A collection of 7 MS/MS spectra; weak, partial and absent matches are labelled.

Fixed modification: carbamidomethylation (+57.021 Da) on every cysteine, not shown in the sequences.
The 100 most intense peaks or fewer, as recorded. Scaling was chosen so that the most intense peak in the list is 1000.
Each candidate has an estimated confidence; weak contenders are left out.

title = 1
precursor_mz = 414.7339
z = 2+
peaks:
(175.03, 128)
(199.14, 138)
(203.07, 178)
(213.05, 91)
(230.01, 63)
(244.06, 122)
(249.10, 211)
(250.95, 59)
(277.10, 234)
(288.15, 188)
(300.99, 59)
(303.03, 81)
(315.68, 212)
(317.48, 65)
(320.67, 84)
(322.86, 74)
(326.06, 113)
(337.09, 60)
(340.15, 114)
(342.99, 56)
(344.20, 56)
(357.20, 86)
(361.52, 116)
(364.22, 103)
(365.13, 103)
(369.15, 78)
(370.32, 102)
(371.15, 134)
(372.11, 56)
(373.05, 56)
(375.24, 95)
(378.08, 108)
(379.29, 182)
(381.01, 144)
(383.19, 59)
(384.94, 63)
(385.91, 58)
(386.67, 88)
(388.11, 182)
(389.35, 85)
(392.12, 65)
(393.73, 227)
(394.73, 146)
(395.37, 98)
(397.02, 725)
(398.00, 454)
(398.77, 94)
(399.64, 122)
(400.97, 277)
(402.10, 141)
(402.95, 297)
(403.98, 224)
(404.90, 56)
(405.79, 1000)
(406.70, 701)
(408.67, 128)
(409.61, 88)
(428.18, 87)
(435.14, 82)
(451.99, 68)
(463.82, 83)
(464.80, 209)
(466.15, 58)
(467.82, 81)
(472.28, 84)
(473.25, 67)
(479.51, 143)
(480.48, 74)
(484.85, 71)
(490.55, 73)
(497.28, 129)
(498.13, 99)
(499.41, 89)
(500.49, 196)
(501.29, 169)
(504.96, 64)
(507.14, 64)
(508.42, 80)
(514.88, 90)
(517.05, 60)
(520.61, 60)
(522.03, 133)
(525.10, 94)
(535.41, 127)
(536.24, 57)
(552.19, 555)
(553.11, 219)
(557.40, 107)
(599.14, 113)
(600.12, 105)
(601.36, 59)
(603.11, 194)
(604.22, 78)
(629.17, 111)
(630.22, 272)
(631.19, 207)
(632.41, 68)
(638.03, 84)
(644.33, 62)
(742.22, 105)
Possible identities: no peptide assigned

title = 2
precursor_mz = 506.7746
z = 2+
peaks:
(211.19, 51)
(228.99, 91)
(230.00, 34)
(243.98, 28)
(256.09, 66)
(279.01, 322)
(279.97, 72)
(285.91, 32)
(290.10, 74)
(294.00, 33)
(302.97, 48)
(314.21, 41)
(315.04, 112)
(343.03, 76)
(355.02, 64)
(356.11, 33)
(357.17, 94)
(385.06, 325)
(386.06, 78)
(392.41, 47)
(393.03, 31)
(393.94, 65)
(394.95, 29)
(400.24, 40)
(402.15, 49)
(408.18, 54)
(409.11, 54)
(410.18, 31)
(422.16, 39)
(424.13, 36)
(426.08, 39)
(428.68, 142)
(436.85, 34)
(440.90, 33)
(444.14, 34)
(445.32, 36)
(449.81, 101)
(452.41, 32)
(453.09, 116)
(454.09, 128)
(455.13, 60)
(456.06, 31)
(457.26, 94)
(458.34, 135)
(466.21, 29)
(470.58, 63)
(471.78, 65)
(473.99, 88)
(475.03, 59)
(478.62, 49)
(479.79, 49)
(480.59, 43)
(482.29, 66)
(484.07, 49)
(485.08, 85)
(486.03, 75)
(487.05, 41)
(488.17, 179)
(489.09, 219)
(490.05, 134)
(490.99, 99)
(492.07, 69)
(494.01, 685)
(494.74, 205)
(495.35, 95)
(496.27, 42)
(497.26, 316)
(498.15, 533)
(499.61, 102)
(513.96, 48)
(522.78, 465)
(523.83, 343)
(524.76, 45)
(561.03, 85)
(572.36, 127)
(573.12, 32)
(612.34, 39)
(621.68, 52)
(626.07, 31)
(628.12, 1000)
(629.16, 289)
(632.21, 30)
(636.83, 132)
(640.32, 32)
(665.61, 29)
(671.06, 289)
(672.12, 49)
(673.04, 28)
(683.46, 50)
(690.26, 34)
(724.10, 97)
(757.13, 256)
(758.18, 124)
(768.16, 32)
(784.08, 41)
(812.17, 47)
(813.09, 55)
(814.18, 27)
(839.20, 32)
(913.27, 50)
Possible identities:
1. VGVEPEVQR, probability 0.80
Interpreted peaks:
b(3)	256.09
y(2)	302.97
b(4)	385.06
b(4) 13C	386.06
y(3)	402.15
y(7)++	428.68
y(8)++	457.26
y(5)	628.12
y(5) 13C	629.16
y(6)	757.13
y(6) 13C	758.18
y(8)	913.27

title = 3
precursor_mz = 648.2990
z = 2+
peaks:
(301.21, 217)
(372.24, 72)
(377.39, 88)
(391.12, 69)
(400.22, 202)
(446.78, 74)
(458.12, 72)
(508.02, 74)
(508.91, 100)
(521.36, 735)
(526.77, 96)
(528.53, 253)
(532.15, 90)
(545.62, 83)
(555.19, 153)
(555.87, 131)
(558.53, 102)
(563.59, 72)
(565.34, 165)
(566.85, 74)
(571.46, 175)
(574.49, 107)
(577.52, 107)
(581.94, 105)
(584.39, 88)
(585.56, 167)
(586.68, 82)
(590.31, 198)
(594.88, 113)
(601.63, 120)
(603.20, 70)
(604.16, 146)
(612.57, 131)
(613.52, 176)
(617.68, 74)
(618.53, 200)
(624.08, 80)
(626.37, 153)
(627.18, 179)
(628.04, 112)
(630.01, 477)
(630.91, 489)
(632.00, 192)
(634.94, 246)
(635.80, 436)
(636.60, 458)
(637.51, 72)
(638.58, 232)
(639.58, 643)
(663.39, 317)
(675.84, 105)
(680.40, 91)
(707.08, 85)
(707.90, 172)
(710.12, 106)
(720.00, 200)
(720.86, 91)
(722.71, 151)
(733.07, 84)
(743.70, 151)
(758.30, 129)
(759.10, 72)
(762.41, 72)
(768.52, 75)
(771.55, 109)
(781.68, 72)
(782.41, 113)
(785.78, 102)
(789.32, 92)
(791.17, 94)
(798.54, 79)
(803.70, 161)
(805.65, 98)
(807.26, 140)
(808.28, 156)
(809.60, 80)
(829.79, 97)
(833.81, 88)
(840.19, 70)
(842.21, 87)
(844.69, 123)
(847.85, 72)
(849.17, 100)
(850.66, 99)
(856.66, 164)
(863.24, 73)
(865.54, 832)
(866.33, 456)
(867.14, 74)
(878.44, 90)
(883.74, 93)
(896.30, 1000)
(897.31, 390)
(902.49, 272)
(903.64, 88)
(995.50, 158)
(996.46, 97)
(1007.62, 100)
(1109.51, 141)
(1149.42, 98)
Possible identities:
1. DANVDTWEAFK, probability 0.80
Interpreted peaks:
b(3)	301.21
a(4)	372.24
b(4)	400.22
prec-H2O++	639.58
y(5)	680.40
y(7)	896.30
y(7) 13C	897.31
y(8)	995.50
y(8) 13C	996.46
y(9)	1109.51
b(10)	1149.42

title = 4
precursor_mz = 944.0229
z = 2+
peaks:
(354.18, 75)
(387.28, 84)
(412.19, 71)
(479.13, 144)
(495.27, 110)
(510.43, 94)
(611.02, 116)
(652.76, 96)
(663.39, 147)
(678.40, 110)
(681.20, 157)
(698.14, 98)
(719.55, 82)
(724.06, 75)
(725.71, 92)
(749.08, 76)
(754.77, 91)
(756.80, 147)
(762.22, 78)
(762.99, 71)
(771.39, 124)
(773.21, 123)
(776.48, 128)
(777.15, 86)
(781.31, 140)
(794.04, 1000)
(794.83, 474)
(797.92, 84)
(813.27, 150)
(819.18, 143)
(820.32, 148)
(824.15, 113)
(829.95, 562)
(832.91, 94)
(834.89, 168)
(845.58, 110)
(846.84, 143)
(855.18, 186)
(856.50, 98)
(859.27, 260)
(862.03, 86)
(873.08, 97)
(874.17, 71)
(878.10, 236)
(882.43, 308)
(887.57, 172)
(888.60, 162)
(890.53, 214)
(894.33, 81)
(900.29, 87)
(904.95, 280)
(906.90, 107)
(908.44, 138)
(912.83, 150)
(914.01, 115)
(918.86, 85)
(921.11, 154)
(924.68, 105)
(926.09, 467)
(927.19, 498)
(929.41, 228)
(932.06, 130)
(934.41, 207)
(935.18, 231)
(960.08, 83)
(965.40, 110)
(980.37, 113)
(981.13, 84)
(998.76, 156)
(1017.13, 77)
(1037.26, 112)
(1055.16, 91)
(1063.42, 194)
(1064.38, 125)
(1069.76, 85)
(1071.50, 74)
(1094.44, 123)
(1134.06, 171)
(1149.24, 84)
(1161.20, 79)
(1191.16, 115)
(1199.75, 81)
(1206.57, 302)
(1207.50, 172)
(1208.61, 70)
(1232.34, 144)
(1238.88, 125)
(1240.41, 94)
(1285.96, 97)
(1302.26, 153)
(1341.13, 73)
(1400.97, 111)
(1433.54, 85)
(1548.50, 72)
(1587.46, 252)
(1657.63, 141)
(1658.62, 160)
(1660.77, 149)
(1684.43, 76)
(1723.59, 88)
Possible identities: none found

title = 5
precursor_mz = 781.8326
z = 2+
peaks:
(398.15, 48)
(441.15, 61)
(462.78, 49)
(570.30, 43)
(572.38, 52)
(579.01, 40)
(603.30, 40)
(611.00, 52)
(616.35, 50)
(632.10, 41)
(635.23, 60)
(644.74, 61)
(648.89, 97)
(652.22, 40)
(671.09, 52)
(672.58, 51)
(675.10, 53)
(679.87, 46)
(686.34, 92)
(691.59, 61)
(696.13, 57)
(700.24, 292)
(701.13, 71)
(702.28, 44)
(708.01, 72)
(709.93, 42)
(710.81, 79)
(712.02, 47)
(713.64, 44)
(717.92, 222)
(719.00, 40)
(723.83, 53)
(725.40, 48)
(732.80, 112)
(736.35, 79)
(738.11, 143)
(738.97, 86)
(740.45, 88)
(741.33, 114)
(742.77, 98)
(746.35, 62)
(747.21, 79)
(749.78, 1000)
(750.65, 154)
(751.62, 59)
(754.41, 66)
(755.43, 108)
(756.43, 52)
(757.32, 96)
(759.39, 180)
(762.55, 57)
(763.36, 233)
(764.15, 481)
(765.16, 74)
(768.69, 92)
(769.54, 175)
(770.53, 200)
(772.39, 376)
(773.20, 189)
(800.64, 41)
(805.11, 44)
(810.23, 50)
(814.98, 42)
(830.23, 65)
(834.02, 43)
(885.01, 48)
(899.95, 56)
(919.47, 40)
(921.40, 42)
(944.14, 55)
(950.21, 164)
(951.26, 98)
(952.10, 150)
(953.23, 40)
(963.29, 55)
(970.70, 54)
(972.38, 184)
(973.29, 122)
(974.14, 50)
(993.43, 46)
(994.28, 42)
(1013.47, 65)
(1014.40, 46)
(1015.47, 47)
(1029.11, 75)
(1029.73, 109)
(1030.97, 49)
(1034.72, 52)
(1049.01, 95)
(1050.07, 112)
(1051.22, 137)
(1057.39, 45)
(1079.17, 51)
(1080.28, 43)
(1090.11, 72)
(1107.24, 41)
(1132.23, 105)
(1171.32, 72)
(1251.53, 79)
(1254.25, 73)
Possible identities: unassigned

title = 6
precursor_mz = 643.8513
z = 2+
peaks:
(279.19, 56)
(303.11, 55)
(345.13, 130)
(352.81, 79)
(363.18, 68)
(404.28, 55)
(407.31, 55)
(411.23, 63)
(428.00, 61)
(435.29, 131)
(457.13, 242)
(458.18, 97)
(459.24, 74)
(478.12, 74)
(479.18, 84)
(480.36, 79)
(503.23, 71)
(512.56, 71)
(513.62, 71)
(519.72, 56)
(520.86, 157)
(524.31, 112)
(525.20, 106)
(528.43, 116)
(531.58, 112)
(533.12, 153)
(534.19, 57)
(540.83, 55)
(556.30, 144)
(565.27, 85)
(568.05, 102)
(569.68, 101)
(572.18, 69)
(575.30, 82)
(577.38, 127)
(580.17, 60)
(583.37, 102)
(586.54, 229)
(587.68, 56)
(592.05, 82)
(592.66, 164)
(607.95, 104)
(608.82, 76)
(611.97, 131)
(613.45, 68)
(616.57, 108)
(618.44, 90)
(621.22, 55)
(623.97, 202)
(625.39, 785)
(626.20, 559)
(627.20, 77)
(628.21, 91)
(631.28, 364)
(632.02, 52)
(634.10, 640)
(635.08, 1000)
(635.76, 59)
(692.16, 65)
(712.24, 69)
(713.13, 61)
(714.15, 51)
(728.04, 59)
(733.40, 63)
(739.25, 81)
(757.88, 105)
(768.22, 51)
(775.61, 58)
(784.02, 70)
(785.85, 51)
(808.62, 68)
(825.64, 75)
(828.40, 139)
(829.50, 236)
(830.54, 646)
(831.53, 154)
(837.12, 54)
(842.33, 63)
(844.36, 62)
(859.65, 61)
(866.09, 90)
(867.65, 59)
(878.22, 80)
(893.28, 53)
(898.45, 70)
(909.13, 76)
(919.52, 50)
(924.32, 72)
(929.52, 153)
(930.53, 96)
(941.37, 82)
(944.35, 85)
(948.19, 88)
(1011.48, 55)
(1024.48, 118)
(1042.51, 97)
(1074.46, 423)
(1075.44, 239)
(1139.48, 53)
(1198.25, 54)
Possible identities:
1. IVDEPSTSIVAR, probability 0.95
PTMs: none; Share of listed intensity explained: 23%; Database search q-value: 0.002
Interpreted peaks:
y(3)	345.13
b(4)	457.13
prec-H2O++	635.08
y(7)	733.40
y(8)	830.54
y(8) 13C	831.53
b(9)-H2O	924.32
y(10)	1074.46
y(10) 13C	1075.44

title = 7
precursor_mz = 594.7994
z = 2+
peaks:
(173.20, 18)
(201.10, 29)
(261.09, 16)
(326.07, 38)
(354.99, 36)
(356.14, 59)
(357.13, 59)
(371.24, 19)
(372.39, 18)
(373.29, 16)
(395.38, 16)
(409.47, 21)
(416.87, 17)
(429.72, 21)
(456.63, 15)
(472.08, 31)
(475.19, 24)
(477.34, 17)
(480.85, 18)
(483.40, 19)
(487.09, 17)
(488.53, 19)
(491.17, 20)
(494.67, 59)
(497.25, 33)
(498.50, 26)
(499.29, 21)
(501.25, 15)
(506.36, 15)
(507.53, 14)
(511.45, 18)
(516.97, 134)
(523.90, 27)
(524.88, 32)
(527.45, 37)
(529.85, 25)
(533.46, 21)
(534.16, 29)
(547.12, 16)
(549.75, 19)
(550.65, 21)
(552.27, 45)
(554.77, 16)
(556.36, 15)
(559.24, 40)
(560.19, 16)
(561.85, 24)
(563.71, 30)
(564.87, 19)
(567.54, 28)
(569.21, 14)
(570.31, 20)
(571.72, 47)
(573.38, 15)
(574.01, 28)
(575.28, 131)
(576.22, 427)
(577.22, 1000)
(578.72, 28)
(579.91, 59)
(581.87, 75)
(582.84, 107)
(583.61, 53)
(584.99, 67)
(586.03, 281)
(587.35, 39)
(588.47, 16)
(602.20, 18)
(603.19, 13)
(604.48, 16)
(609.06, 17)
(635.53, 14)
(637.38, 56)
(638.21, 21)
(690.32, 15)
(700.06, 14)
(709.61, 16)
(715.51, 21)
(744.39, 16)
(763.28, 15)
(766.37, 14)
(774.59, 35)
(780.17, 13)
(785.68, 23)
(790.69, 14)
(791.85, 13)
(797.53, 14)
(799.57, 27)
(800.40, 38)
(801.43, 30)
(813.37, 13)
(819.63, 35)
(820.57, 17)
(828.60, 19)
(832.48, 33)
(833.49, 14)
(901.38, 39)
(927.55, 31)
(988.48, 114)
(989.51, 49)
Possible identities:
1. SLSTYIDSFR, probability 0.70
Interpreted peaks:
b(2)	201.10
b(5)-H2O	534.16
b(5)	552.27
prec-H2O++	586.03
y(6)	800.40
y(7)	901.38
y(8)	988.48
y(8) 13C	989.51

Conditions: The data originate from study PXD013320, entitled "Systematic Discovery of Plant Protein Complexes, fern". Taxon: Ceratopteris richardii. The proteins underwent trypsin digestion. For these measurements the instrument was Orbitrap Fusion. Fragment tolerance: 0.5 m/z.